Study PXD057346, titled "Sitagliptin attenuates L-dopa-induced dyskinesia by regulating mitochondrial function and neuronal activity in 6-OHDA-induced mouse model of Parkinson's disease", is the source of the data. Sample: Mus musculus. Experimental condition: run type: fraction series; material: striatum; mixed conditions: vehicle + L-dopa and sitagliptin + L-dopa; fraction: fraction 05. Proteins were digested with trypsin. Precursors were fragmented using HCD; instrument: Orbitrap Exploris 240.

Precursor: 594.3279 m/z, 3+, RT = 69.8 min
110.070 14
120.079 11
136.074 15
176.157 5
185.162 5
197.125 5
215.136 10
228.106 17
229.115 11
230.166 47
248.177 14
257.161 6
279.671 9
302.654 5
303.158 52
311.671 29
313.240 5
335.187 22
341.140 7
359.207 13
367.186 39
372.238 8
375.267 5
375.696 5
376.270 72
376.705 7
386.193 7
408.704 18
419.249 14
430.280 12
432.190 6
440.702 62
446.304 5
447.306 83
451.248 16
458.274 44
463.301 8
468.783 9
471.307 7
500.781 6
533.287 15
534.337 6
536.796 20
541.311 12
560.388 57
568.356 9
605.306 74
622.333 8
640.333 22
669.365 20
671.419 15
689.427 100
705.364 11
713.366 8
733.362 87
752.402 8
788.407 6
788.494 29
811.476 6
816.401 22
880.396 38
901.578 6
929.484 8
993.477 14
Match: [+229.1629]-EVM[+15.9949]QM[+15.9949]LVELAK[+229.1629]
Chance of being right: 99%
Other contenders: none
Modifications: a TMT 6/10/11-plex tag on the N-terminus, oxidation on M3, oxidation on M5 and a TMT 6/10/11-plex tag on K11
Formula: C72[13C]8H139N15[15N]2O23S2
Calculated mass: 1779.9880 Da
Precursor error: -14.7 ppm
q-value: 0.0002
Residues the ladder does not order: none
Marked peaks: internal VE 229.12, intact tag 230.17, b1+ 359.21, y1+ 376.27, a2+ 430.28, y2+ 447.31, b2+ 458.27, b3-CH4SO+ 541.31, y3+ 560.39, b3+ 605.31, b4-CH4SO+ 669.37, y4-H2O+ 671.42, y4+ 689.43, a4+ 705.36, b4+ 733.36, y5+ 788.49, b5-CH4SO+ 816.40, b5+ 880.40, y6+ 901.58, b6-CH4SO+ 929.48, b6+ 993.48